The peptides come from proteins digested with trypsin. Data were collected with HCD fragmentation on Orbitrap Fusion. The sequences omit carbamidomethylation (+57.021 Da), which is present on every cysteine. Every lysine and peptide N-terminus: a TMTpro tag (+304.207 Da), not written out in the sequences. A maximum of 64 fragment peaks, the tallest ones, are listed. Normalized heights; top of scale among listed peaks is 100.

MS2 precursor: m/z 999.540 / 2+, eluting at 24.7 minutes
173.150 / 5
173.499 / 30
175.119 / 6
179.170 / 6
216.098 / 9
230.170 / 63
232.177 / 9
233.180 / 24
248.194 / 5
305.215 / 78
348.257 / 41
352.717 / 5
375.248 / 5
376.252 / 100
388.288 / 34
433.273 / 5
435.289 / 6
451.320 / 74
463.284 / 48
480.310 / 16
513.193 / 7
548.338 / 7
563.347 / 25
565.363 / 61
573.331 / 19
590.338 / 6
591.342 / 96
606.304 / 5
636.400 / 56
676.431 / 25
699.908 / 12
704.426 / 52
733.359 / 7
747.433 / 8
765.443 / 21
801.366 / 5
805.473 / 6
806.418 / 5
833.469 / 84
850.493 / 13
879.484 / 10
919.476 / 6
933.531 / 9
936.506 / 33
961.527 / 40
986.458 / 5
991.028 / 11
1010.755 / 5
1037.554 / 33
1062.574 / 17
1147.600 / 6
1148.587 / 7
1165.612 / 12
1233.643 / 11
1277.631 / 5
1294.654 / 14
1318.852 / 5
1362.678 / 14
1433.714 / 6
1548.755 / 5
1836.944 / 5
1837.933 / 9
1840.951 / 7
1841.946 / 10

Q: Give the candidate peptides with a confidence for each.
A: ASQLEQTGNEANK [0.99]

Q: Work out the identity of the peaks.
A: b1 at 376.252; b3 at 591.342; b5 at 833.469; whole tag at 305.215; y1 at 451.320; y2 at 565.363; y3 at 636.400; b4 at 704.426; b2 at 463.284; a1 at 348.257; b6 at 961.527; y6 at 936.506; y7 at 1037.554; a3 at 563.347; a4 at 676.431; y4 at 765.443; b3-H2O at 573.331; b7 at 1062.574; y9 at 1294.654; b10 at 1362.678; y8 at 1165.612; parent-NH3++ at 991.028; b9 at 1233.643; y5 at 879.484; SQ internal at 216.098; a6 at 933.531; y4-H2O at 747.433; y8-NH3 at 1148.587; y2-NH3 at 548.338; a2 at 435.289; y8-H2O at 1147.600; y6-NH3 at 919.476; b11 at 1433.714; a5 at 805.473; y9-NH3 at 1277.631

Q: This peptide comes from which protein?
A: Spectrin repeat containing nuclear envelope protein 1 (Syne1, A0ABK0LEP2), residues 5154 to 5166; the same sequence is also encoded elsewhere (other genes: 1).

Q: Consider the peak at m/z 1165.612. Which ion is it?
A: Assignment for m/z 1165.612: y8, i.e. the last 8 residues (QTGNEANK), charge 1+.

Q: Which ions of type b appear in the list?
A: b1, b2, b3, b4, b5, b6, b7, b9, b10 and b11.

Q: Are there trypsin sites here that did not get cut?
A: Count: 0.